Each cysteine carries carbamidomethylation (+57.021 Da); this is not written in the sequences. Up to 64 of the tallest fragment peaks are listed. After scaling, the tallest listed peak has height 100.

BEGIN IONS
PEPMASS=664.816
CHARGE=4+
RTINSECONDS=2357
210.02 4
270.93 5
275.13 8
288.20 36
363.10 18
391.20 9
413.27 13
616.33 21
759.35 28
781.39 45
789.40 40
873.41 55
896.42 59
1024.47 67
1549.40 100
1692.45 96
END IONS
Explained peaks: 288.20 = y2 | 391.20 = y7++ | 781.39 = y7 | 896.42 = y8 | 1024.47 = y9
Putative peptide: GLM(ox)TTVHAYTADQNLQDGPHSDLR, 60%; something else, 40%

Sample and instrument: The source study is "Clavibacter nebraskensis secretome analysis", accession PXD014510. The sample under study is from Clavibacter nebraskensis NCPPB 2581. Secretomes of a highly aggressive and a weakly aggressive Clavibacter nebraskensis strain were compared after growth in host (corn) and non-host (tomato) xylem sap. The design crosses two strains with two xylem sap media, with biological replicates, analysed by bottom-up proteomics. Sample details: material: bacterial secretome; strain: DOAB232 (weakly aggressive); medium: tomato xylem sap (non-host). Proteins were proteolysed with trypsin. Acquisition was done on Q Exactive.